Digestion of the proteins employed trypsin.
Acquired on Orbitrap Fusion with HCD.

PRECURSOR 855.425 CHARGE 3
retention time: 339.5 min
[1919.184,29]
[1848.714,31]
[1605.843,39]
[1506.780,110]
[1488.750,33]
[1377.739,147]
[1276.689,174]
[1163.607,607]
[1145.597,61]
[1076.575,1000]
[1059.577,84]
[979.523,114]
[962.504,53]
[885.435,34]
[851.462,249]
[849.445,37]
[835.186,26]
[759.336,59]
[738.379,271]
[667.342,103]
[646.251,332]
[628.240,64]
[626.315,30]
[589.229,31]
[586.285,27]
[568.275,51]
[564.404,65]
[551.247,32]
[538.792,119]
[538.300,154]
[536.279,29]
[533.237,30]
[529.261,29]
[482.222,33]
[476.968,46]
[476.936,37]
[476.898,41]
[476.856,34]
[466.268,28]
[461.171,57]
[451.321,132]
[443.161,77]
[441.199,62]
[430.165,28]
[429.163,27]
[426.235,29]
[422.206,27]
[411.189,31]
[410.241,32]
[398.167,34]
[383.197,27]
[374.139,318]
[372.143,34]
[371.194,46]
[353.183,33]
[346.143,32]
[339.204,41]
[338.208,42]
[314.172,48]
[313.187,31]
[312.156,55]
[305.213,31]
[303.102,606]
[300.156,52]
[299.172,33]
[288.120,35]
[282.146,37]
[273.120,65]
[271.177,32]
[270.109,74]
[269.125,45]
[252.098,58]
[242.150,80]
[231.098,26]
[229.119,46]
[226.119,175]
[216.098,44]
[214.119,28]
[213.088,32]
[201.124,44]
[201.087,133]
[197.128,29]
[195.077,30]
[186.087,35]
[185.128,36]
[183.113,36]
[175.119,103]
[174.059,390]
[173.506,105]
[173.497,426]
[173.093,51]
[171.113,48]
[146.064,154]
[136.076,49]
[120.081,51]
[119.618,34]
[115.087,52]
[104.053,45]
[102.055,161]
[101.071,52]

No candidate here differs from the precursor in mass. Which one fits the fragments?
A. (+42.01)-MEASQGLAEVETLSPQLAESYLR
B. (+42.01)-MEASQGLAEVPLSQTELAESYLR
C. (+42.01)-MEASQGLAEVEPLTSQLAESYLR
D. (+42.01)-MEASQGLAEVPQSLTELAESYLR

A; (+42.01)-MEASQGLAEVETLSPQLAESYLR.

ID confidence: firm, 99%
Labelled peaks: immonium Q at 101.071 | immonium E at 102.055 | immonium M at 104.053 | immonium Y at 136.076 | a1 at 146.064 | int. GL at 171.113 | int. EA-CO at 173.093 | b1 at 174.059 | y1 at 175.119 | int. LS-H2O at 183.113 | int. LA at 185.128 | int. QG at 186.087 | int. EA at 201.087 | int. LS at 201.124 | int. ET-H2O at 213.088 | int. SQ at 216.098 | int. PQ at 226.119 | int. EV at 229.119 | int. ET at 231.098 | int. QL at 242.150 | int. EAS-H2O at 270.109 | y2-NH3 at 271.177 | int. SQG at 273.120 | int. AEV-H2O at 282.146 | int. EAS at 288.120 | int. QGL at 299.172 | int. AEV at 300.156 | b2 at 303.102 | int. QLA at 313.187 | int. LAE at 314.172 | int. PQL at 339.204 | a3 at 346.143 | int. GLAE at 371.194 | b3 at 374.139 | int. PQLA at 410.241 | y7++ at 426.235 | b4-H2O at 443.161 | b4 at 461.171 | y4 at 538.300 | y9++ at 538.792 | b5 at 589.229 | int. PQLAES at 626.315 | b6-H2O at 628.240 | b6 at 646.251 | y5 at 667.342 | y6 at 738.379 | b7 at 759.336 | y7 at 851.462 | y8-NH3 at 962.504 | y8 at 979.523 | y9 at 1076.575 | y10-H2O at 1145.597 | y10 at 1163.607 | y11 at 1276.689 | y12 at 1377.739 | y13 at 1506.780 | y14 at 1605.843